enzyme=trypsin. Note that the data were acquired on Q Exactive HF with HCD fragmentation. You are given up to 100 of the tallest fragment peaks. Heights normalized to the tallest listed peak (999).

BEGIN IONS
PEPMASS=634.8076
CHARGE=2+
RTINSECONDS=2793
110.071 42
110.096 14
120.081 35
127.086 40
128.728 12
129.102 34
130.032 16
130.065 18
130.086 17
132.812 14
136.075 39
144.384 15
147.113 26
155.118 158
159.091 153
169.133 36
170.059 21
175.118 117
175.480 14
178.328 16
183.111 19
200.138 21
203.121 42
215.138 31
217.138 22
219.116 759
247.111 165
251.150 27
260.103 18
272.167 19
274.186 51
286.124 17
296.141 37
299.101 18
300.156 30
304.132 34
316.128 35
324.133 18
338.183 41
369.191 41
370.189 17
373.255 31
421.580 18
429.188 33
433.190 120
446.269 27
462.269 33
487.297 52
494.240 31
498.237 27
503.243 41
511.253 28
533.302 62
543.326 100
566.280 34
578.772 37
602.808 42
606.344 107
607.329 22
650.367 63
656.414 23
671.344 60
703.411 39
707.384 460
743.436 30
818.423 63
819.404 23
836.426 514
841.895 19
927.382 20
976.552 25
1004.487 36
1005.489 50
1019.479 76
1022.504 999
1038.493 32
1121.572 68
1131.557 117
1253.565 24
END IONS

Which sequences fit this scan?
{"M[+15.9949]VWEGYNVVR": 0.99}

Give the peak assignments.
m/z 136.08: Y immonium
m/z 159.09: W immonium
m/z 175.12: y1
m/z 183.11: b2-CH4SO
m/z 219.12: a2
m/z 247.11: b2
m/z 274.19: y2
m/z 316.13: internal WE
m/z 369.19: b3-CH4SO
m/z 373.26: y3
m/z 433.19: b3
m/z 487.30: y4
m/z 498.24: b4-CH4SO
m/z 503.24: y8-NH3++
m/z 602.81: parent-CH4SO++
m/z 650.37: y5
m/z 707.38: y6
m/z 819.40: y7-NH3
m/z 836.43: y7
m/z 1004.49: y8-H2O
m/z 1022.50: y8
m/z 1121.57: y9